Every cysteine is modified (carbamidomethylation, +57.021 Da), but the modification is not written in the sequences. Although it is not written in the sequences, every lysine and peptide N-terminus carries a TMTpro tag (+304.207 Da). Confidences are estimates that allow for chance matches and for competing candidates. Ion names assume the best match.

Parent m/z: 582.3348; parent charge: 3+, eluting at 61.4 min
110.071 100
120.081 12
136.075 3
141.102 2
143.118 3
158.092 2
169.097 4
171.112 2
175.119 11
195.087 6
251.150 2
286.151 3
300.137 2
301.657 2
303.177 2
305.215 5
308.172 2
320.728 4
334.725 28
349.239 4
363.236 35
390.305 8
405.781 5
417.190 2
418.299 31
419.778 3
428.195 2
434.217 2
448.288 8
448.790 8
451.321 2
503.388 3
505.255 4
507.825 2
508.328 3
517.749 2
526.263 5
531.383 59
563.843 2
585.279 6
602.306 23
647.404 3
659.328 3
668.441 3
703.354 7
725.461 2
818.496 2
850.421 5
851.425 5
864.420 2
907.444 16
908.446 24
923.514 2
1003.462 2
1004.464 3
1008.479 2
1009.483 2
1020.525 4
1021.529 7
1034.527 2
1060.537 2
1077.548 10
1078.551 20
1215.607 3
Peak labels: 175.119 y1, 303.177 y2, 434.217 y3, 505.255 y4, 602.306 y5, 301.657 y5²⁺, 703.354 y6, 850.421 y7, 907.444 y8, 1020.525 y9, 1077.548 y10, 418.299 b1, 531.383 b2, 668.441 b3, 334.725 b3²⁺, 725.461 b4, 363.236 b4²⁺, 419.778 b5²⁺, 448.288 b6²⁺, 158.092 y1-NH3, 286.151 y2-NH3, 417.190 y3-NH3, 585.279 y5-NH3, 390.305 a1, 503.388 a2, 141.102 PA-CO internal, 143.118 GL-CO internal, 169.097 PA internal, 171.112 GL internal, 195.087 HG internal, 251.150 LH internal, 300.137 PAM internal, 308.172 LHG internal, 428.195 PAMQ internal, 110.071 immonium H, 120.081 immonium F, 305.215 whole tag, 448.790 b6²⁺ isotope, 851.425 y7 isotope
First choice: ILHGLGFTPAMQR, firm
Modifications: only the fixed ones; Share of listed intensity explained: 80%; Cleavages seen: 12 of 12; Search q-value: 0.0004; Taxon: Homo sapiens

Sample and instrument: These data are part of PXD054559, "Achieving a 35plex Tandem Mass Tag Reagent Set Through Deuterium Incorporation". The sample material stems from Homo sapiens. Conditions of this sample: material: cells. Proteins were subjected to digestion with trypsin. Fragmentation: HCD.